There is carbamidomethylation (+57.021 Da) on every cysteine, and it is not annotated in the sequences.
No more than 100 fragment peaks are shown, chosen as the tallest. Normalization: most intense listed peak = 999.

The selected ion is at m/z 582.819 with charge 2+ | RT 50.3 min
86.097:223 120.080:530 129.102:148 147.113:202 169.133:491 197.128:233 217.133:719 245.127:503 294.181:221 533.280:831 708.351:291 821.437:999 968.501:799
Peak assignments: y1 (147.113), y2 (294.181), y6 (708.351), y7 (821.437), y8 (968.501), y9(2+) (533.280), b2 (197.128), y1-H2O (129.102), a2 (169.133), int. PF-CO (217.133), int. PF (245.127), Imm-L/I (86.097), Imm-F (120.080)
Leading candidate: VPFLDAEVFK - 99%
Modified residues: none
Formula: C57H85N11O15
Monoisotopic mass: 1163.6227 Da
Intensity explained: 100%
Bonds covered: 6 of 9
Protein match: asparagine synthase (glutamine-hydrolyzing) (RAM_11165, A0A9R0U7K8)
Species: Amycolatopsis mediterranei

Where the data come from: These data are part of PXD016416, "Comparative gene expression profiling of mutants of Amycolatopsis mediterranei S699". The sample was taken from Amycolatopsis mediterranei S699. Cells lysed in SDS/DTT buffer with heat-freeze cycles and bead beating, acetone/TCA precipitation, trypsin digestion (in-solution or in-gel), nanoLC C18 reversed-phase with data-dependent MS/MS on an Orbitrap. Recorded for this sample: material: cells. Protein digestion was performed with trypsin. Data acquired on Q Exactive.